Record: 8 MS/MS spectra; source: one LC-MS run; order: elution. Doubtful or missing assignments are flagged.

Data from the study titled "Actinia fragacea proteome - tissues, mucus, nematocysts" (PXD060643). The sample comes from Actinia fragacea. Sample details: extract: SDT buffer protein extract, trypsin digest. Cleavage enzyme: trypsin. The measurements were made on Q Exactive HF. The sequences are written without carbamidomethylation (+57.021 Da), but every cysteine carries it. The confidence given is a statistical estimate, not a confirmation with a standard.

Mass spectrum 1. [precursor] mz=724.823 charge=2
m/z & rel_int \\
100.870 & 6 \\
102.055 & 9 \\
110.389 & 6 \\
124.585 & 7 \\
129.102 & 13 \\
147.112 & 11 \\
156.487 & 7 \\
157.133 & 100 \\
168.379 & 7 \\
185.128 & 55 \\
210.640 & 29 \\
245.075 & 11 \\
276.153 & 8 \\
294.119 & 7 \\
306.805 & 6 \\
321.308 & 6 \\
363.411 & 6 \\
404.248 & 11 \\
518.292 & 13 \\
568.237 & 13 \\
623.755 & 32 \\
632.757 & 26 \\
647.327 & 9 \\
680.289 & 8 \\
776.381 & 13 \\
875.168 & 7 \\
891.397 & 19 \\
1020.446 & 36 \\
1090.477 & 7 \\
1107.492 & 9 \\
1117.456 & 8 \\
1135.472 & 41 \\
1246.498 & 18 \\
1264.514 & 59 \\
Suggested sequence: ALEDEDEENKEK - 99%
Assigned peaks:
mz,ion
102.055,immonium E
129.102,y1-H2O
147.112,y1
157.133,a2
185.128,b2
245.075,int. ED
276.153,y2
404.248,y3
518.292,y4
568.237,y9 2+
623.755,y10-H2O 2+
632.757,y10 2+
647.327,y5
680.289,y11-H2O 2+
776.381,y6
891.397,y7
1020.446,y8
1117.456,y9-H2O
1135.472,y9
1246.498,y10-H2O
1264.514,y10

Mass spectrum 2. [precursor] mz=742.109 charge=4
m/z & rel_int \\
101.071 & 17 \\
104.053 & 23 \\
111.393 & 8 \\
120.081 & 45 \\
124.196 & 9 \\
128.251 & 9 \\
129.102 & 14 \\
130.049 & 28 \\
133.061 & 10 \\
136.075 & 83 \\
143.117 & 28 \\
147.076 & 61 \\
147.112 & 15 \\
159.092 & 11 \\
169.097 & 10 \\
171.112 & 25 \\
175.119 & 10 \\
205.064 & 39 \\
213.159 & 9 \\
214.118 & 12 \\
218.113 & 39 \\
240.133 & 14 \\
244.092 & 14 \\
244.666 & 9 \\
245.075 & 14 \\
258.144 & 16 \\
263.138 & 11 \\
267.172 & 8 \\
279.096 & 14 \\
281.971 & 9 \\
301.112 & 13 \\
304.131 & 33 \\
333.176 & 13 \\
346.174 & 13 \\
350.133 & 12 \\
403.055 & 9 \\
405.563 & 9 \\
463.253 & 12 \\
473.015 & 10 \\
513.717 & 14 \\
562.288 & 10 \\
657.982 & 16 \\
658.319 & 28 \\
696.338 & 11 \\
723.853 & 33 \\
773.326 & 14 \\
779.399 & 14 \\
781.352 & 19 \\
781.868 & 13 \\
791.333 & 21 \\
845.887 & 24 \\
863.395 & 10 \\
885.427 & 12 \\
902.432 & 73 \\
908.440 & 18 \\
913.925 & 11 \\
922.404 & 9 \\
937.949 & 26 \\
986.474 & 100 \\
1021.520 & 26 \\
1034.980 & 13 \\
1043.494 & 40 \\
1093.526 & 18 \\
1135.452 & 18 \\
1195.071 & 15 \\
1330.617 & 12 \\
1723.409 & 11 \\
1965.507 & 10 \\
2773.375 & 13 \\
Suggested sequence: VAYDQGFVNPALEDIREEEEEEKQK - 90%
Assigned peaks:
mz,ion
101.071,immonium Q
120.081,immonium F
129.102,y1-H2O
136.075,immonium Y
143.117,a2
147.112,y1
169.097,int. PA
171.112,b2
214.118,int. VN
244.092,int. DQ
245.075,int. ED
258.144,y2-NH3
279.096,int. YD
301.112,int. DQG
350.133,int. AYD
657.982,y16 3+
658.319,y16 3+ 13C
723.853,y11 2+
781.352,b7
845.887,y13 2+
863.395,b8-NH3
902.432,y14 2+
937.949,y15 2+
986.474,y16 2+
1034.980,y17-NH3 2+
1043.494,y17 2+
1195.071,y20 2+

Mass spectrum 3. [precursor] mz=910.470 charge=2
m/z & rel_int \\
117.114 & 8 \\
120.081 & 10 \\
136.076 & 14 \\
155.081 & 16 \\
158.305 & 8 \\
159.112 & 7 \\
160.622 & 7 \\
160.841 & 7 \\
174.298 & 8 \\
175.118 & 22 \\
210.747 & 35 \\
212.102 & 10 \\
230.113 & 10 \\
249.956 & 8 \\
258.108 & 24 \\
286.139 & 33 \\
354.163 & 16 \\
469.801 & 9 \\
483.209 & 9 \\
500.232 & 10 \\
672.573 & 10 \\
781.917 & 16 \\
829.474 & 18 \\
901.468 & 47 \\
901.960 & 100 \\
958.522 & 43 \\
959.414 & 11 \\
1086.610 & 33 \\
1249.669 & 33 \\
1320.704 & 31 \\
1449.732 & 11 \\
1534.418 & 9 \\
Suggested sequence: QELEAYKEEIIEAVR - 90%
Assigned peaks:
mz,ion
136.076,immonium Y
175.118,y1
230.113,a2
258.108,b2
354.163,b3-NH3
483.209,b4-NH3
500.232,b4
781.917,y13 2+
829.474,y7
901.468,p-H2O 2+
901.960,p-NH3 2+
958.522,y8
1086.610,y9
1249.669,y10
1320.704,y11
1449.732,y12

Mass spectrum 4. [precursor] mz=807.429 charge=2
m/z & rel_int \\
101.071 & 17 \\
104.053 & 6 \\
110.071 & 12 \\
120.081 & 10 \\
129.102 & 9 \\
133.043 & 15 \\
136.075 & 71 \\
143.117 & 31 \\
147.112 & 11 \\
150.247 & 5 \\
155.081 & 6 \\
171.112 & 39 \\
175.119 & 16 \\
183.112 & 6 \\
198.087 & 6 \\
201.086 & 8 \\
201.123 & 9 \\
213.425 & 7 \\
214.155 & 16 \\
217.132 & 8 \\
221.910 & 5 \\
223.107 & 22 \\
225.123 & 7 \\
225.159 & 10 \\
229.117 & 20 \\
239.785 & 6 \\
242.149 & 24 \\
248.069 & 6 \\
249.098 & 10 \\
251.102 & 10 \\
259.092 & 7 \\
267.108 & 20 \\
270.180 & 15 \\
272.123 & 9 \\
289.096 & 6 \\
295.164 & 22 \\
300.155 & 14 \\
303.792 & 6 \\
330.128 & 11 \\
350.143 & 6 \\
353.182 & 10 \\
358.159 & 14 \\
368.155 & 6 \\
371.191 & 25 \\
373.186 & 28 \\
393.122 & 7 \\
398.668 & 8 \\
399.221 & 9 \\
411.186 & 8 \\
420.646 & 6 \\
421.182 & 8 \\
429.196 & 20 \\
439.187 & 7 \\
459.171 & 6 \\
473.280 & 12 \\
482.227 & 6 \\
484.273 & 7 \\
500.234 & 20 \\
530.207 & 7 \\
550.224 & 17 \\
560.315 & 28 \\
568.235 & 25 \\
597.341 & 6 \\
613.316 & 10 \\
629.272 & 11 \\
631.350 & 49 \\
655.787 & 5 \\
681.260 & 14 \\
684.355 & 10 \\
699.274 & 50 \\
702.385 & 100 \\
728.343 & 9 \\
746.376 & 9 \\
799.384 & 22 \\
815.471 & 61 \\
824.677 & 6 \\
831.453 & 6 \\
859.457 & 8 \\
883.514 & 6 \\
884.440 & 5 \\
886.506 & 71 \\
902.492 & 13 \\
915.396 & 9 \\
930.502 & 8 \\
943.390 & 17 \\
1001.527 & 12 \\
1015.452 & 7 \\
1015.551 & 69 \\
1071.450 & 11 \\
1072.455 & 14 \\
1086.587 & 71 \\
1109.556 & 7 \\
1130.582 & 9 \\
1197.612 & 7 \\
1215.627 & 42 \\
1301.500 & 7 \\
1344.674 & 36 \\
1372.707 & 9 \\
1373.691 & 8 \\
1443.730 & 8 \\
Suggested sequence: VAVEEAEALAASNLAR - 99%
Assigned peaks:
mz,ion
143.117,a2
171.112,b2
175.119,y1
201.086,int. EA
201.123,int. VE-CO
229.117,int. VE
259.092,int. EE
270.180,b3
272.123,int. AEA
300.155,int. AVE
330.128,int. EEA
358.159,int. VEE
399.221,b4
429.196,int. AVEE
459.171,int. EEAE
473.280,y4
560.315,y5
631.350,y6
702.385,y7
728.343,b7
799.384,b8
815.471,y8
886.506,y9
1015.551,y10
1086.587,y11
1197.612,y12-H2O
1215.627,y12
1344.674,y13
1443.730,y14

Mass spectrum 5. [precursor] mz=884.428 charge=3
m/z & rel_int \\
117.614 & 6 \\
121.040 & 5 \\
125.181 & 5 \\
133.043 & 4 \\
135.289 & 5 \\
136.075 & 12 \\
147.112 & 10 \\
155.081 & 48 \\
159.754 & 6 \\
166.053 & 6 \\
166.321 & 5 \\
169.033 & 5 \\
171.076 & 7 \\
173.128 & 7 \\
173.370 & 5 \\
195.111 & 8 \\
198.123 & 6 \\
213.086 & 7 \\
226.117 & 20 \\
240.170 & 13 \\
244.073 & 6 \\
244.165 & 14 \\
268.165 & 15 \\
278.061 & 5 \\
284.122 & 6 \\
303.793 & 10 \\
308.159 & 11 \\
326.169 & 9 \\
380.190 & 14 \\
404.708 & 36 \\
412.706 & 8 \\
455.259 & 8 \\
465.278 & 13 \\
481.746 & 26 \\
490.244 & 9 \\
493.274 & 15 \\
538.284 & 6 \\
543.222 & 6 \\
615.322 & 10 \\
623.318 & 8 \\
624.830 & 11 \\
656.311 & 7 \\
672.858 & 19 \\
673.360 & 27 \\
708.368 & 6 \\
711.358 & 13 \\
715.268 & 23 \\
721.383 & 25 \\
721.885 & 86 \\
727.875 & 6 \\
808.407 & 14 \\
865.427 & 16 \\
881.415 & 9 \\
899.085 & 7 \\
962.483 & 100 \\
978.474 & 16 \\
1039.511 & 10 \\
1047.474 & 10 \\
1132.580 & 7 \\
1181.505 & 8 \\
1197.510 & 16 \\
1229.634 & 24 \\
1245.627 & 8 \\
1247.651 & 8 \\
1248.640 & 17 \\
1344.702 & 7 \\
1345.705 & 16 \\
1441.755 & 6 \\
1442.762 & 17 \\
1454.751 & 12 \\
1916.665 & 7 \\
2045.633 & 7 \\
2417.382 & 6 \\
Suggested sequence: GDPGEM[Oxidation]GAPGAAGLPGAPGLPGPPGPMGPR - 70% / GDPGEMGAP[Oxidation]GAAGLPGAPGLPGPPGPMGPR - 20%
Assigned peaks, assuming the first:
mz,ion
226.117,int. GAP
268.165,int. GLP
284.122,int. PGE
380.190,int. PGAPG
404.708,y8 2+
481.746,y10 2+
493.274,int. PGAPGL
538.284,y11 2+
615.322,y13 2+
711.358,y7
727.875,y16 2+
808.407,y8
865.427,y9
962.483,y10
1132.580,y12
1197.510,b14
1229.634,y13
1454.751,y16

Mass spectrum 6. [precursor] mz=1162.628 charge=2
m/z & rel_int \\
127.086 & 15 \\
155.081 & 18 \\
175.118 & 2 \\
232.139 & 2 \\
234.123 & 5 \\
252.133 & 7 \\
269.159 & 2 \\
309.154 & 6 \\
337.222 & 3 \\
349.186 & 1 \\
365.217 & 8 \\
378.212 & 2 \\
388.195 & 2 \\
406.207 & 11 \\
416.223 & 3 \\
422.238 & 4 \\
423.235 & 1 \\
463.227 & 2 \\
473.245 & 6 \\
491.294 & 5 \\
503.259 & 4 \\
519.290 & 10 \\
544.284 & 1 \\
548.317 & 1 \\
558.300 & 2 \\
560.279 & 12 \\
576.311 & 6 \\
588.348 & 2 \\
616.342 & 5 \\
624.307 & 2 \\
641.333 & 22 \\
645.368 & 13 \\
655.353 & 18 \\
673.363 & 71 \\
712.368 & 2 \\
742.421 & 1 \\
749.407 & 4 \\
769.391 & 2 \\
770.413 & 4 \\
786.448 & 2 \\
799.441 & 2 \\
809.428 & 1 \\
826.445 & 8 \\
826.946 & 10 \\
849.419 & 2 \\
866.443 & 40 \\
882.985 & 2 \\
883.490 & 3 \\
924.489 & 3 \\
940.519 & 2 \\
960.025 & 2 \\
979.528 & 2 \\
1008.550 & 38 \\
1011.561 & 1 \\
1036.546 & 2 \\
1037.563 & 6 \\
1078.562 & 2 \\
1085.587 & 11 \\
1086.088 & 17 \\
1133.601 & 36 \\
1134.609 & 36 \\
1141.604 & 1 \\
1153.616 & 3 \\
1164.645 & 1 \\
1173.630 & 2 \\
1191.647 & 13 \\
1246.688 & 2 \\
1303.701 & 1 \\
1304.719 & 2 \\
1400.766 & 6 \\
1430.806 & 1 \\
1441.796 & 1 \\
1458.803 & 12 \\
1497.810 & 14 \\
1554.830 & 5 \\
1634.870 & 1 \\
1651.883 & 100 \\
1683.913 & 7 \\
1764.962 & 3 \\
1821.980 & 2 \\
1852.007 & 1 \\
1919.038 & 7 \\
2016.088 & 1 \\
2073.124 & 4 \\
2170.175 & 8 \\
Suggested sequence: GPPGPPGLPGPPGLPGLPGAPAGPSGR - 99%
Assigned peaks:
mz,ion
127.086,a2
155.081,b2
175.118,y1
232.139,y2
234.123,b3-H2O
252.133,b3
309.154,b4
349.186,int. PPGP
365.217,int. PPGL
378.212,a5
388.195,b5-H2O
406.207,b5
416.223,y4
422.238,int. PGLPG
473.245,y5
503.259,b6
519.290,int. PGPPGL
544.284,y6
558.300,y13-H2O 2+
560.279,b7
624.307,y7-NH3
641.333,y7
645.368,a8
655.353,b8-H2O
673.363,b8
712.368,y8
742.421,a9
749.407,y17 2+
769.391,y9
770.413,b9
809.428,b10-H2O
826.445,y19 2+
826.946,y19 2+ 13C
849.419,y10-NH3
866.443,y10
882.985,y20 2+
883.490,y20 2+ 13C
924.489,b11
960.025,y22 2+
979.528,y11
1008.550,y23 2+
1036.546,y12
1078.562,b13
1085.587,y25 2+
1086.088,y25 2+ 13C
1133.601,y13
1134.609,y13 13C
1153.616,p-H2O 2+
1173.630,b14-H2O
1191.647,b14
1246.688,y14
1303.701,y15
1400.766,y16
1430.806,a17
1458.803,b17
1497.810,y17
1554.830,y18
1634.870,y19-NH3
1651.883,y19
1683.913,b20
1764.962,y20
1821.980,y21
1852.007,b22
1919.038,y22
2016.088,y23
2073.124,y24
2170.175,y25

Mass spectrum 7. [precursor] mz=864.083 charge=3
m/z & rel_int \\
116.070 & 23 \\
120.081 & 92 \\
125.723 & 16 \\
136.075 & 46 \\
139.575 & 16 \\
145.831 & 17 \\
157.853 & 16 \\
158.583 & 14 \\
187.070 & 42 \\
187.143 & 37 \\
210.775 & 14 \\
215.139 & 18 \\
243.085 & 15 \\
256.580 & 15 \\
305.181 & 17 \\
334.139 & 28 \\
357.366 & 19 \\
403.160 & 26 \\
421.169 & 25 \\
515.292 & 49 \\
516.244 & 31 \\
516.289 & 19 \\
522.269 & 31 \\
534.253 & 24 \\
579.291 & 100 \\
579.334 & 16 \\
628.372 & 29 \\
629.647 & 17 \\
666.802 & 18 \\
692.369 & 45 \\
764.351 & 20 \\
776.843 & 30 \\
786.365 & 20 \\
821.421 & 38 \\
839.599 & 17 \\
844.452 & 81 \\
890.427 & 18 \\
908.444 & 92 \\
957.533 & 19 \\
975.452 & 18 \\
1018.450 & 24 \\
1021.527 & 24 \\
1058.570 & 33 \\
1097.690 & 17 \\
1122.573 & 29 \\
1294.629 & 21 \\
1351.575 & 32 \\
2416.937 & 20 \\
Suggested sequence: DAFSLFDKDGDGTVTISELGTVM[Oxidation]R - 90%
Assigned peaks:
mz,ion
120.081,immonium F
187.070,b2
187.143,int. TI-CO
215.139,int. TI
334.139,b3
403.160,b4-H2O
421.169,b4
515.292,y5-CH4SO
516.244,b5-H2O
522.269,y4
534.253,b5
579.291,y5
628.372,y6-CH4SO
692.369,y6
776.843,b15-NH3 2+
821.421,y7
844.452,y8-CH4SO
890.427,y8-H2O
908.444,y8
957.533,y9-CH4SO
1021.527,y9
1122.573,y10
1351.575,b13-H2O

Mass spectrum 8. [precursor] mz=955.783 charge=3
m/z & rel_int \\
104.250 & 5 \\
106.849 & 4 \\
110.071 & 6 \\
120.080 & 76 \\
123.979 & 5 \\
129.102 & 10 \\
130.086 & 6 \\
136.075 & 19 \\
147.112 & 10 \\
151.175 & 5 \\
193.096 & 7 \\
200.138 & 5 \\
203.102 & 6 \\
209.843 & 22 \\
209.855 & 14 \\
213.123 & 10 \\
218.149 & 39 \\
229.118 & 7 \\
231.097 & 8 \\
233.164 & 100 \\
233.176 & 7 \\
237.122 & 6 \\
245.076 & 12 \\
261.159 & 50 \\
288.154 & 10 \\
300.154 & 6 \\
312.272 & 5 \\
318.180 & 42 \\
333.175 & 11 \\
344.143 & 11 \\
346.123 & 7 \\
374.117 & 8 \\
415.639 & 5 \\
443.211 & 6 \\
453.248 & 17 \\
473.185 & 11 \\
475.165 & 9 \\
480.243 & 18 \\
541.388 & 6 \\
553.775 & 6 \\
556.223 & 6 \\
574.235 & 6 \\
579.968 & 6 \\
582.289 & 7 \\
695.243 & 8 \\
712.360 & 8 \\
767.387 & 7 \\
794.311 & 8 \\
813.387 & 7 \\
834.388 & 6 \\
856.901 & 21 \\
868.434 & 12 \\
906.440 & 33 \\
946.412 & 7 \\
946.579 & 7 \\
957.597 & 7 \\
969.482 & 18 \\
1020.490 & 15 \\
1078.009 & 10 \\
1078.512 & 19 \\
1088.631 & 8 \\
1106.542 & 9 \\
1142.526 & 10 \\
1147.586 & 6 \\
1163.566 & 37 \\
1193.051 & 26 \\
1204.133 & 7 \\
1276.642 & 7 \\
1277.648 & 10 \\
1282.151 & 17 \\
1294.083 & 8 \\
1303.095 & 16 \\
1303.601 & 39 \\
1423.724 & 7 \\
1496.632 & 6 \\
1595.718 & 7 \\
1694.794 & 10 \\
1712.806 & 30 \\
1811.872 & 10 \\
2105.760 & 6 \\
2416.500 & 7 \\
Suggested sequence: FLGYTEDEVVSSDFIGHTTSSIFDAK - 99%
Assigned peaks:
mz,ion
110.071,immonium H
120.080,immonium F
129.102,y1-H2O
130.086,y1-NH3
136.075,immonium Y
147.112,y1
200.138,y2-H2O
203.102,int. TT
218.149,y2
229.118,int. EV
231.097,int. TE
233.164,a2
245.076,int. ED
261.159,b2
288.154,int. SSI
318.180,b3
333.175,y3
344.143,int. DEV
346.123,int. TED
374.117,int. EDE
443.211,int. DEVV
473.185,int. EDEV
475.165,int. TEDE
480.243,y4
553.775,y10 2+
582.289,b5
712.360,y13 2+
767.387,y7
813.387,y15 2+
856.901,y16 2+
868.434,y8
906.440,y17 2+
969.482,y9
1020.490,y19 2+
1078.009,y20 2+
1078.512,y20 2+ 13C
1106.542,y10
1142.526,y21 2+
1163.566,y11
1193.051,y22 2+
1276.642,y12
1277.648,y12 13C
1294.083,y24-H2O 2+
1303.095,y24 2+
1303.601,y24 2+ 13C
1423.724,y13
1694.794,y16-H2O
1712.806,y16
1811.872,y17